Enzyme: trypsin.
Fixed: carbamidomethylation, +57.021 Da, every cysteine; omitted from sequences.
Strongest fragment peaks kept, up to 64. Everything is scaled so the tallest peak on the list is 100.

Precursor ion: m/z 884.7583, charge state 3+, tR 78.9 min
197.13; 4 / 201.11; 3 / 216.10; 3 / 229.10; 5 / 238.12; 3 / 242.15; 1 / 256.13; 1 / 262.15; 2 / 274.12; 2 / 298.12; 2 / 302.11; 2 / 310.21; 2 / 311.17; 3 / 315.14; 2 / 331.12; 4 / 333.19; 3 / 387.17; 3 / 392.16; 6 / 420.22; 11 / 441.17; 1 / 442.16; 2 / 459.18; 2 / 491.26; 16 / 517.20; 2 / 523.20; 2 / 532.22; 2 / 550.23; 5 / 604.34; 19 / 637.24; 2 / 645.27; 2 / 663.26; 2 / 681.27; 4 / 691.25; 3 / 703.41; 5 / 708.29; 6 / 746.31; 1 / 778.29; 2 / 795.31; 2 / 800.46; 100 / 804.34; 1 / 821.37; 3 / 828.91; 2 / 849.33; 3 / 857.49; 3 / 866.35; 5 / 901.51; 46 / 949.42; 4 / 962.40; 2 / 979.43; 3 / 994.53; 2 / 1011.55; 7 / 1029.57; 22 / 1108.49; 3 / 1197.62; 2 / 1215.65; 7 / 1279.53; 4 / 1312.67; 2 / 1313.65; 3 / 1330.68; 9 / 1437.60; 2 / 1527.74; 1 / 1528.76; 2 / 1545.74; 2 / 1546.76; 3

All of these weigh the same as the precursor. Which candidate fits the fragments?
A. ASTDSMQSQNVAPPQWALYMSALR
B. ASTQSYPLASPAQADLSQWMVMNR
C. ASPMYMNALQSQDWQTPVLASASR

Candidate C. Matches (b and y ions) = 0 for A, 0 for B and 18 for C.

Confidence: 0.99
Matched peaks: PV internal at 197.13, PM-CO internal at 201.11, QS internal at 216.10, PM internal at 229.10, b(3)-H2O at 238.12, LQ internal at 242.15, b(3) at 256.13, y(2) at 262.15, DW-CO internal at 274.12, DW internal at 302.11, PVL internal at 310.21, WQ internal at 315.14, SQD internal at 331.12, y(3) at 333.19, b(4) at 387.17, PMY internal at 392.16, y(4) at 420.22, QSQD internal at 459.18, y(5) at 491.26, SQDW internal at 517.20, PMYM internal at 523.20, b(5)-H2O at 532.22, b(5) at 550.23, y(6) at 604.34, PMYMN internal at 637.24, b(6)-H2O at 663.26, b(6) at 681.27, y(7) at 703.41, PMYMNA internal at 708.29, b(7)-NH3 at 778.29, b(7) at 795.31, y(8) at 800.46, y(15)-NH3++ at 828.91, b(8)-NH3 at 849.33, b(8) at 866.35, y(9) at 901.51, b(9)-NH3 at 962.40, b(9) at 979.43, y(10)-H2O at 1011.55, y(10) at 1029.57, y(11) at 1215.65, y(12)-H2O at 1312.67, y(12)-NH3 at 1313.65, y(12) at 1330.68